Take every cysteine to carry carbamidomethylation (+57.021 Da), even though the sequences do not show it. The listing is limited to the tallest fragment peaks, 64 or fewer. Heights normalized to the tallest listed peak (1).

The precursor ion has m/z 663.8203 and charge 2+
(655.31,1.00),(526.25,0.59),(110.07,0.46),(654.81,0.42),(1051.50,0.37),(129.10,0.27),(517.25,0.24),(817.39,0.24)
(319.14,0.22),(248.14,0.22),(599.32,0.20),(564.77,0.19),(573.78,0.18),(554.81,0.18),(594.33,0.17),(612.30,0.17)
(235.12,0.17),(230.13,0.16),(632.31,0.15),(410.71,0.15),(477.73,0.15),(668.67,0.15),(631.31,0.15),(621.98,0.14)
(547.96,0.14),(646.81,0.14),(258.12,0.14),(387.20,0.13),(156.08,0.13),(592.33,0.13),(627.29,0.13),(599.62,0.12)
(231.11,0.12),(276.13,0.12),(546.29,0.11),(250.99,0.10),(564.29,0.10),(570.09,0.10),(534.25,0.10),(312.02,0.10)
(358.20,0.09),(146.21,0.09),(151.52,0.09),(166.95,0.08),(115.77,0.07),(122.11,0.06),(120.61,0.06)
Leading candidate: QFPHGQKGQHY
Conf.: 99%
Modifications: none
Monoisotopic mass: 1325.6265 Da
Precursor error: -0.4 ppm
Matched intensity: 50%
Backbone bonds with an ion: 5 of 10
Observed mass: 1325.626 Da
Specificity: one end was not made by the enzyme
Order not shown by the fragments: Q1-F2, G5-Q6, K7-Q9, H10-Y11
Assignments: 110.07 = immonium H | 235.12 = internal PH | 248.14 = a(2) | 258.12 = b(2)-H2O | 276.13 = b(2) | 319.14 = y(2) | 477.73 = y(8)++ | 526.25 = y(9)++ | 564.77 = b(10)-NH3++ | 632.31 = y(5) | 654.81 = precursor-H2O++ | 655.31 = precursor-NH3++ | 817.39 = y(7) | 1051.50 = y(9)

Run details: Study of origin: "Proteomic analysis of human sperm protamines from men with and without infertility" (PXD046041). The sample was sourced from Homo sapiens. The sample: material: sperm; extract: acid-extracted protamines, gel bands of protamine 1 and 2. The protease here was chymotrypsin. Instrument = Orbitrap Fusion Lumos.